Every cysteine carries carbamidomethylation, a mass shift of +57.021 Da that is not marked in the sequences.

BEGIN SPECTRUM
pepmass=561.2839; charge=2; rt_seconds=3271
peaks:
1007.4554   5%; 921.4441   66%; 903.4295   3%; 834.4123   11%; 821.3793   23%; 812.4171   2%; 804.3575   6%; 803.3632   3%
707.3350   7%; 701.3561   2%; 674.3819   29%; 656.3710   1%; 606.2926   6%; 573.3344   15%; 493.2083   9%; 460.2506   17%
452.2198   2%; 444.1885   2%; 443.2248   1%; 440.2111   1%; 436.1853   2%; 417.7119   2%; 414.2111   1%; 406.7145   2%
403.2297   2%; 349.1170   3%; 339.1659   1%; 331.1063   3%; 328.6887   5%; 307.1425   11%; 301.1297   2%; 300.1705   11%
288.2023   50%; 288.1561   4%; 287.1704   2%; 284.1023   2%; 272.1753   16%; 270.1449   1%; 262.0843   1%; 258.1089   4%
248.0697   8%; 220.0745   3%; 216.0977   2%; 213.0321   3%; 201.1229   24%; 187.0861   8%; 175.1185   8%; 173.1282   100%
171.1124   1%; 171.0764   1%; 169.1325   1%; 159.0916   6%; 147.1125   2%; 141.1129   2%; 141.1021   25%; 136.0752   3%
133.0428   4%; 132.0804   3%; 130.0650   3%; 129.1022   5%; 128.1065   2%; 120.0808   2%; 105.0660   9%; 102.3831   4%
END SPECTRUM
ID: SISCTIGDIR (confidence 0.99)
PTMs: only the fixed ones
Chemical formula: C45H80N14O17S
Calculated monoisotopic mass: 1120.5547 Da
Mass error: -1.3 ppm
Intensity explained: 65%
Backbone bonds with an ion: 8 of 9
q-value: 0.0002
Taxon: Marchantia polymorpha
Peak labels: C(cam) immonium = 133.04, IG internal = 171.11, a2 = 173.13, y1 = 175.12, b2 = 201.12, SC-CO internal = 220.07, SC internal = 248.07, CT internal = 262.08, b3-H2O = 270.14, y5^2+ = 287.17, b3 = 288.16, y2 = 288.20, y6-H2O^2+ = 328.69, SCT-H2O internal = 331.11, SCT internal = 349.12, y3 = 403.23, y7^2+ = 417.71, y4-NH3 = 443.22, y8-H2O^2+ = 452.22, y4 = 460.25, y5 = 573.33, y6-H2O = 656.37, y6 = 674.38, y7 = 834.41, y8-H2O = 903.43, y8 = 921.44

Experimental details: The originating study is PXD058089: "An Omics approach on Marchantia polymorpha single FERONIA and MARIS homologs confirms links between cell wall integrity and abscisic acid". Taxon: Marchantia polymorpha. Proteins were digested with trypsin. Fragmentation by HCD; spectra measured on Q Exactive Plus.